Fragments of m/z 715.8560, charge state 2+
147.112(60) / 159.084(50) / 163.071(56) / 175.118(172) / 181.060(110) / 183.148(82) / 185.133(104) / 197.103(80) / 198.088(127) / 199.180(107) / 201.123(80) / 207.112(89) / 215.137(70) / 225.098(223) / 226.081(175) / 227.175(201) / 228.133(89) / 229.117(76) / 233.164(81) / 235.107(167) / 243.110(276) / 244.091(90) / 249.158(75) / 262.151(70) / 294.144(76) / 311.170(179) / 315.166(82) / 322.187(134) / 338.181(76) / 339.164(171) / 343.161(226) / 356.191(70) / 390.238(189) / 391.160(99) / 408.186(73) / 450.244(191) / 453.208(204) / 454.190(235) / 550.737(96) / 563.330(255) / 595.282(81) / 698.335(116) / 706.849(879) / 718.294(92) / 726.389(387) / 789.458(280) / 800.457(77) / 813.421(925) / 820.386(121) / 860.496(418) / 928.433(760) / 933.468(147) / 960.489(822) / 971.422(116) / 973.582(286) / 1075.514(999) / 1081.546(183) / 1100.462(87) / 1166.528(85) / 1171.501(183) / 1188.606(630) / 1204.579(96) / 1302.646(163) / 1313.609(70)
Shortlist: {"QNLDFSYLQFR": "99%"}
Elemental formula: C66H95N17O19 | Calculated mass: 1429.6990 Da | Intensity explained: 59% | Bond coverage: 10 of 10 | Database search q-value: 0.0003 | Neutral mass: 1429.697 Da | Residues the ladder does not order: none
Marked peaks:
147.112(60) ? / 159.084(50) ? / 163.071(56) ? / 175.118(172) y(1) / 181.060(110) ? / 183.148(82) ? / 185.133(104) ? / 197.103(80) ? / 198.088(127) ? / 199.180(107) ? / 201.123(80) internal LD-CO / 207.112(89) internal FS-CO / 215.137(70) ? / 225.098(223) b(2)-H2O / 226.081(175) b(2)-NH3 / 227.175(201) ? / 228.133(89) internal NL / 229.117(76) internal LD / 233.164(81) ? / 235.107(167) internal FS / 243.110(276) b(2) / 244.091(90) ? / 249.158(75) ? / 262.151(70) ? / 294.144(76) ? / 311.170(179) ? / 315.166(82) ? / 322.187(134) y(2) / 338.181(76) b(3)-H2O / 339.164(171) b(3)-NH3 / 343.161(226) internal NLD / 356.191(70) b(3) / 390.238(189) ? / 391.160(99) ? / 408.186(73) ? / 450.244(191) y(3) / 453.208(204) b(4)-H2O / 454.190(235) b(4)-NH3 / 550.737(96) ? / 563.330(255) y(4) / 595.282(81) ? / 698.335(116) ? / 706.849(879) prec-H2O(2+) / 718.294(92) ? / 726.389(387) y(5) / 789.458(280) ? / 800.457(77) ? / 813.421(925) y(6) / 820.386(121) ? / 860.496(418) ? / 928.433(760) ? / 933.468(147) ? / 960.489(822) y(7) / 971.422(116) ? / 973.582(286) ? / 1075.514(999) y(8) / 1081.546(183) ? / 1100.462(87) ? / 1166.528(85) ? / 1171.501(183) ? / 1188.606(630) y(9) / 1204.579(96) ? / 1302.646(163) y(10) / 1313.609(70) ?

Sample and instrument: Species sampled: Arabidopsis thaliana. The protease used was trypsin.